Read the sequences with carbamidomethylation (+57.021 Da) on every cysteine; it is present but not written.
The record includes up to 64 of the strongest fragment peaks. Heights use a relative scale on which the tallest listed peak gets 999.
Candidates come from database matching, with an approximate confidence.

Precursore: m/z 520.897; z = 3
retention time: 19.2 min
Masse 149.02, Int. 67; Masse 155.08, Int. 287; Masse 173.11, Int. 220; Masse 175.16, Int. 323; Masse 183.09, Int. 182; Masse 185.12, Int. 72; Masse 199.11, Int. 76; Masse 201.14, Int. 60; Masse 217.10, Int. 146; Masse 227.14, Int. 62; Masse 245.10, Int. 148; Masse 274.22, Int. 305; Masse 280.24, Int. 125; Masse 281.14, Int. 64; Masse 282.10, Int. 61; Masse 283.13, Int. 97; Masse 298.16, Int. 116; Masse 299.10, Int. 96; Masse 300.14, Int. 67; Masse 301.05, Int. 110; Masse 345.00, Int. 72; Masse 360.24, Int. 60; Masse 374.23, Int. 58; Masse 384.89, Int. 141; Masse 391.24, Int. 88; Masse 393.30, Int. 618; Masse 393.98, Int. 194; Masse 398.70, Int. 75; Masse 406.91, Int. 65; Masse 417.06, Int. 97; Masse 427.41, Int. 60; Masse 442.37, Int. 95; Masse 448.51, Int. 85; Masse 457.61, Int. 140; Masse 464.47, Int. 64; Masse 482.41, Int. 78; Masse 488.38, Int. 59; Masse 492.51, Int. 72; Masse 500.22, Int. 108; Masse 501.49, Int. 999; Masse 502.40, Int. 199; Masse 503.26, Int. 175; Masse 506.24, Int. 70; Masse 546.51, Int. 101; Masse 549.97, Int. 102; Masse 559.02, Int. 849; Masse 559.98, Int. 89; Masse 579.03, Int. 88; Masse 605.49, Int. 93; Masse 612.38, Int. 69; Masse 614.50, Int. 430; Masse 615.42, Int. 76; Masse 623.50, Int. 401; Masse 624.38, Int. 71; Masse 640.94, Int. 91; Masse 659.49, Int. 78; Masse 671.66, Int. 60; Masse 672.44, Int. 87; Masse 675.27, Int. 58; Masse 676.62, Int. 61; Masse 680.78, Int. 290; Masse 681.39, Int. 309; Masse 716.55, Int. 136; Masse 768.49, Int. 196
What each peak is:
- a2, 173.11
- y1, 175.16
- b2-H2O, 183.09
- b2, 201.14
- y2, 274.22
- y4^2+, 280.24
- b3-H2O, 298.16
- y6^2+, 393.30
- y8^2+, 501.49
- y9^2+, 559.02
- y10-H2O^2+, 614.50
- y10^2+, 623.50
- y11^2+, 680.78
- y12^2+, 716.55
Top candidate: EADEDSEPEREVR
Match probability: 99%
Modifications: none
Chemical formula: C61H97N19O29
Explained intensity: 50%
Bond coverage: 9 of 12
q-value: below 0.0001
Protein match: Ubiquitin carboxyl-terminal hydrolase 39 (Usp39, Q3TIX9)
Organism: Mus musculus
Precursor neutral mass: 1559.669 Da

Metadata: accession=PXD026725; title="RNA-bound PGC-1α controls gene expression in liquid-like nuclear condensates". Species sampled: Mus musculus. The study asks how the C-terminal domain of the transcriptional coactivator PGC-1α binds RNA and assembles protein complexes in muscle cells. Recombinant His-tagged PGC-1α CTD was used to pull down interacting proteins from C2C12 myotube nuclear extracts, with or without RNase treatment, against no-bait controls; TMT proteomics was also performed. For digestion, trypsin was used. Fragment masses are of low resolution, good to about 0.5 m/z.